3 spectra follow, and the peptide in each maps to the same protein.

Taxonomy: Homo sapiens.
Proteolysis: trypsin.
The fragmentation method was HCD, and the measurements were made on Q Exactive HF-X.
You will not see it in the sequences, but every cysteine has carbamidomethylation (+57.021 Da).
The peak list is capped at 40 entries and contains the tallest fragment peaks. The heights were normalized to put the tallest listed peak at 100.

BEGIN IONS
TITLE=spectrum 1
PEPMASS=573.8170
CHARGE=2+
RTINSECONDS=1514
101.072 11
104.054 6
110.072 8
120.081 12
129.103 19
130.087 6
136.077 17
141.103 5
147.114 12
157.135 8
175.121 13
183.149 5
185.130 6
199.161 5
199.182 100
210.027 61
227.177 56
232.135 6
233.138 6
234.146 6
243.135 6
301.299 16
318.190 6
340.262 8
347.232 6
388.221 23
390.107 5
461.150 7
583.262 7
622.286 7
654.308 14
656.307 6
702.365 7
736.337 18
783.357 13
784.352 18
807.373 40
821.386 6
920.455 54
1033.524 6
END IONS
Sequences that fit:
1. LILANCDISK: firm, 99%
Labelled peaks:
ion	m/z
y1	147.114
y2	234.146
y3	347.232
y5	622.286
y6	736.337
y7	807.373
y8	920.455
y9	1033.524
b2	227.177
b3	340.262
y1-H2O	129.103
y1-NH3	130.087
a2	199.182
internal LA-CO	157.135
internal LA	185.130
internal NCD	390.107
internal ANCD	461.150

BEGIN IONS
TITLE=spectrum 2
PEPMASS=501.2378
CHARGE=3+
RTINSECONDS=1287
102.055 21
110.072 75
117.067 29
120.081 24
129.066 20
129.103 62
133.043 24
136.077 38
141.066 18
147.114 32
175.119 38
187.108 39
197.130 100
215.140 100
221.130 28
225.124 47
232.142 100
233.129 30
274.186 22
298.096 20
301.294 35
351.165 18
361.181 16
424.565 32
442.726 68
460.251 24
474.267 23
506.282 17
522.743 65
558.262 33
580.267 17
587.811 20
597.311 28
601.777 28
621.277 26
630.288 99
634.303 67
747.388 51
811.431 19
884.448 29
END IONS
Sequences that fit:
1. ELGSACHLCLEGR: firm, 99%
Labelled peaks:
ion	m/z
y1	175.119
y2	232.142
y3	361.181
y4	474.267
y5	634.303
y6	747.388
y7	884.448
y7^2	442.726
y8^2	522.743
y9^2	558.262
y10^2	601.777
y11^2	630.288
y11-H2O^2	621.277
b2-H2O	225.124
a1	102.055
a2	215.140
imm H	110.072
imm C(cam)	133.043

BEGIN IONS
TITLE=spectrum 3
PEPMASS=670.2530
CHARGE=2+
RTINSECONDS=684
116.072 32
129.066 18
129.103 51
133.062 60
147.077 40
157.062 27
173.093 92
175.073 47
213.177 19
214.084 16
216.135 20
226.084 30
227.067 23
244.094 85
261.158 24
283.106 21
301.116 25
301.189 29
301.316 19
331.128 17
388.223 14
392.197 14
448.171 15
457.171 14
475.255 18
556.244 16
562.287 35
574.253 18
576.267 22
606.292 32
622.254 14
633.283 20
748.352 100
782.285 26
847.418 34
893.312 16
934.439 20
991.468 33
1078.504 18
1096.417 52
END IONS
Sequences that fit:
1. DQGEQCDDMNK: firm, 99%
Labelled peaks:
ion	m/z
y2	261.158
y3	392.197
y5	622.254
y6	782.285
y9	1096.417
b2	244.094
b3	301.116
y1-H2O	129.103
y7-NH3	893.312
b2-H2O	226.084
b2-NH3	227.067
b3-H2O	283.106

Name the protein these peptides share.
Pappalysin-1 (PAPPA, Q13219).